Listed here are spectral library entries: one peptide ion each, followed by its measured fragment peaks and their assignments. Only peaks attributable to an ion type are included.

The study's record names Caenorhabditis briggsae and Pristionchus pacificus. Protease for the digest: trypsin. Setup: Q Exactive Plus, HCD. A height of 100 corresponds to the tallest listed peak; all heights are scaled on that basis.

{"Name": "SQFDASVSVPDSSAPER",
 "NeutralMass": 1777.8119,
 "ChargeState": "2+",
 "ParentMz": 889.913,
 "peaks": [[175.12, 4, "y1+"], [216.10, 34, "b2+"], [263.10, 2, "int. FD"], [334.14, 3, "int. FDA"], [363.17, 4, "b3+"], [384.19, 4, "y3-NH3+"], [391.16, 2, "int. QFD"], [401.21, 11, "y3+"], [421.17, 2, "int. FDAS"], [461.17, 2, "b4-NH3+"], [472.25, 4, "y4+"], [478.20, 7, "b4+"], [521.24, 3, "a5+"], [531.22, 3, "b5-H2O+"], [549.23, 7, "b5+"], [559.28, 2, "y5+"], [618.26, 4, "b6-H2O+"], [636.26, 5, "b6+"], [646.31, 14, "y6+"], [707.34, 2, "a7+"], [717.32, 13, "b7-H2O+"], [735.33, 4, "b7+"], [804.35, 4, "b8-H2O+"], [822.37, 3, "b8+"], [858.40, 100, "y8+"], [881.40, 2, "p-NH3++"], [903.42, 3, "b9-H2O+"], [957.47, 15, "y9+"], [1044.50, 63, "y10+"], [1143.56, 16, "y11+"], [1230.60, 27, "y12+"], [1301.63, 9, "y13+"], [1416.66, 8, "y14+"], [1563.74, 6, "y15+"]]}
ID confidence: almost certain, 99%

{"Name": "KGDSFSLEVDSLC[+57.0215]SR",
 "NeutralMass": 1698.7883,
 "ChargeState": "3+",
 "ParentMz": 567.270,
 "peaks": [[120.08, 38, "Imm-F"], [173.13, 10, "int. SL-CO"], [175.12, 16, "y1+"], [183.11, 13, "int. SL-H2O"], [201.12, 15, "int. SL"], [215.10, 13, "int. VD"], [215.14, 6, "int. LE-CO"], [243.13, 14, "int. LE"], [262.15, 16, "y2+"], [422.18, 62, "y3+"], [432.71, 6, "b8++"], [535.26, 35, "y4+"], [604.27, 32, "b6-H2O+"], [622.29, 86, "b6+"], [700.33, 13, "y12++"], [717.36, 11, "b7-H2O+"], [719.31, 8, "y6-H2O+"], [735.37, 59, "b7+"], [737.32, 100, "y6+"], [836.40, 44, "y7+"], [846.40, 12, "b8-H2O+"], [864.41, 87, "b8+"], [947.42, 6, "y8-H2O+"], [965.44, 11, "y8+"]]}
ID confidence: almost certain, 99%

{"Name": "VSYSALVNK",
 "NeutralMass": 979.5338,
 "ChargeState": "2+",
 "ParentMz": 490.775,
 "peaks": [[72.08, 100, "Imm-V"], [84.08, 6, "Imm-K-NH3"], [86.10, 27, "Imm-L/I"], [87.06, 2, "Imm-N"], [129.10, 11, "y1-H2O+"], [130.09, 2, "y1-NH3+"], [136.08, 60, "Imm-Y"], [147.11, 9, "y1+"], [159.08, 2, "int. SA"], [159.11, 41, "a2+"], [169.10, 2, "b2-H2O+"], [187.11, 34, "b2+"], [214.12, 2, "int. VN"], [223.11, 11, "int. SY-CO"], [244.13, 2, "y2-NH3+"], [251.10, 6, "int. SY"], [261.16, 15, "y2+"], [272.16, 4, "int. SAL"], [304.13, 2, "int. YSA-H2O"], [322.14, 2, "int. YSA"], [332.16, 4, "b3-H2O+"], [360.22, 9, "y3+"], [371.23, 2, "int. SALV"], [397.72, 4, "y7++"], [432.23, 2, "y8-H2O++"], [435.22, 3, "int. YSAL"], [473.31, 4, "y4+"], [544.35, 11, "y5+"], [631.38, 23, "y6+"], [794.44, 30, "y7+"], [863.46, 3, "y8-H2O+"], [881.47, 30, "y8+"]]}
ID confidence: almost certain, 99%

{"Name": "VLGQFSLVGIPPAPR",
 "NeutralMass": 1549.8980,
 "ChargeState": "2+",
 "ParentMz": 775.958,
 "peaks": [[120.08, 30, "Imm-F"], [143.12, 6, "int. LG-CO"], [169.10, 5, "int. PA"], [171.11, 8, "int. LG"], [173.13, 9, "int. SL-CO"], [175.12, 12, "y1+"], [183.15, 6, "int. IP-CO"], [185.17, 20, "a2+"], [186.09, 5, "int. GQ"], [201.12, 8, "int. SL"], [211.15, 5, "int. IP"], [213.16, 16, "b2+"], [272.17, 9, "y2+"], [299.17, 9, "int. LGQ"], [446.24, 5, "int. LGQF"], [537.32, 100, "y5+"], [650.40, 5, "y6+"], [707.42, 38, "y7+"], [745.42, 5, "b7+"], [806.49, 20, "y8+"], [901.52, 5, "b9+"], [919.58, 7, "y9+"], [1006.61, 22, "y10+"], [1153.68, 17, "y11+"], [1338.75, 10, "y13+"]]}
ID confidence: almost certain, 99%

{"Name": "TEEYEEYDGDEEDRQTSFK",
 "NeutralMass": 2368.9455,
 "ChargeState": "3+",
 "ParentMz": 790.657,
 "peaks": [[203.10, 89, "a2+"], [213.09, 7, "b2-H2O+"], [231.10, 99, "b2+"], [241.08, 5, "int. EE-H2O"], [259.09, 10, "int. EE"], [265.12, 11, "int. EY-CO"], [275.10, 5, "int. EY-H2O"], [293.11, 11, "int. EY"], [294.18, 7, "y2+"], [332.14, 2, "a3+"], [342.13, 9, "b3-H2O+"], [360.14, 46, "b3+"], [381.21, 5, "y3+"], [404.15, 7, "int. EEY-H2O"], [422.16, 9, "int. EEY"], [495.21, 4, "a4+"], [505.19, 4, "b4-H2O+"], [523.20, 7, "b4+"], [551.20, 3, "int. EEYE"], [570.27, 7, "y9++"], [634.24, 2, "b5-H2O+"], [652.25, 4, "b5+"], [656.30, 26, "y11++"], [713.81, 21, "y12++"], [766.42, 7, "y6+"], [784.65, 3, "p-H2O+++"], [784.99, 8, "p-H2O+++ iso1"], [795.34, 46, "y13++"], [850.86, 11, "y14-H2O++"], [859.86, 50, "y14++"], [881.45, 4, "y7+"], [915.38, 15, "y15-H2O++"], [924.38, 69, "y15++"], [996.91, 3, "y16-H2O++"], [1005.92, 79, "y16++"], [1061.43, 25, "y17-H2O++"], [1070.44, 100, "y17++"], [1125.96, 3, "y18-H2O++"], [1134.95, 6, "y18++"], [1139.54, 6, "y9+"], [1426.61, 4, "y12+"]]}
ID confidence: almost certain, 99%

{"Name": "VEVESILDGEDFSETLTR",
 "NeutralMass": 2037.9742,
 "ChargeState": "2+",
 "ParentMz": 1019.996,
 "peaks": [[175.12, 9, "y1+"], [201.12, 20, "a2+"], [217.08, 3, "int. ES"], [229.12, 75, "b2+"], [276.17, 11, "y2+"], [298.14, 10, "int. VES-H2O"], [312.16, 7, "int. ESI-H2O"], [316.15, 12, "int. VES"], [328.19, 28, "b3+"], [330.17, 5, "int. ESI"], [340.15, 4, "int. EVE-H2O"], [342.20, 5, "int. ILD"], [358.16, 11, "int. EVE"], [389.25, 8, "y3+"], [429.24, 13, "a4+"], [445.19, 6, "int. EVES"], [457.23, 20, "b4+"], [490.30, 14, "y4+"], [516.27, 3, "a5+"], [526.25, 21, "b5-H2O+"], [544.26, 16, "b5+"], [619.34, 7, "y5+"], [629.35, 7, "a6+"], [639.34, 29, "b6-H2O+"], [657.35, 18, "b6+"], [706.37, 18, "y6+"], [752.42, 5, "b7-H2O+"], [770.43, 5, "b7+"], [853.44, 16, "y7+"], [885.46, 5, "b8+"], [968.47, 26, "y8+"], [1097.51, 11, "y9+"], [1154.53, 65, "y10+"], [1251.55, 5, "y11-H2O+"], [1269.56, 86, "y11+"], [1364.64, 6, "y12-H2O+"], [1382.65, 100, "y12+"], [1495.73, 18, "y13+"], [1582.76, 27, "y14+"], [1711.80, 12, "y15+"]]}
ID confidence: almost certain, 99%